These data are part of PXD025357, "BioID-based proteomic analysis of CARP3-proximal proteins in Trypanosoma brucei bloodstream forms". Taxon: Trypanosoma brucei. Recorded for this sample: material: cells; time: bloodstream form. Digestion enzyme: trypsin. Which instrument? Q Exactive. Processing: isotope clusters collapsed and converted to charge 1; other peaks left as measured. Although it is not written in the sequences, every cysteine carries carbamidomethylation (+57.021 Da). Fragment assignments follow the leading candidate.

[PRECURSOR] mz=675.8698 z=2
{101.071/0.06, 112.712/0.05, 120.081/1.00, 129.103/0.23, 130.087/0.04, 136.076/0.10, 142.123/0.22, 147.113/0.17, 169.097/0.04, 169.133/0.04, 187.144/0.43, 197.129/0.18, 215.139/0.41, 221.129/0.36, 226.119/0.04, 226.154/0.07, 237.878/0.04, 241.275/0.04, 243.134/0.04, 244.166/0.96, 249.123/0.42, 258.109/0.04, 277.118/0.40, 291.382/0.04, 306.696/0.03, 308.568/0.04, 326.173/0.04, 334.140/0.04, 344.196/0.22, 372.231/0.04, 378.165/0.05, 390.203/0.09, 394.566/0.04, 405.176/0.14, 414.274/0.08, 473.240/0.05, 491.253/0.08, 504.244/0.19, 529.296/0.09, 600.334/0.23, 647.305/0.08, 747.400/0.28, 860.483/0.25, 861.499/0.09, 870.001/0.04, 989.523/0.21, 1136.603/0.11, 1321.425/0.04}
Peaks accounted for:
F immonium: 120.08
y1-H2O: 129.10
y1-NH3: 130.09
y1: 147.11
a2: 187.14
b2-H2O: 197.13
b2: 215.14
int TF-CO: 221.13
y2-H2O: 226.15
int EL: 243.13
y2: 244.17
int TF: 249.12
int ADA: 258.11
int FE: 277.12
int FAD: 334.14
b3-H2O: 344.20
int TFE: 378.17
int FEL: 390.20
int FADA: 405.18
y4: 414.27
b4-H2O: 473.24
b4: 491.25
y5: 529.30
y6: 600.33
y7: 747.40
y8: 860.48
y9: 989.52
y10: 1136.60
Top candidate: ITFELFADAVPK, probability 0.99
Mods: none
Theoretical neutral mass: 1349.7231 Da
Precursor error: +1.4 ppm
Share of listed intensity explained: 84%
From protein: Peptidyl-prolyl cis-trans isomerase (Tb11.03.0250, Q387G2)
Protein's organism: Trypanosoma brucei
Measured neutral mass: 1349.725 Da
Order not fixed by the main ion series: I1-T2, A9-V10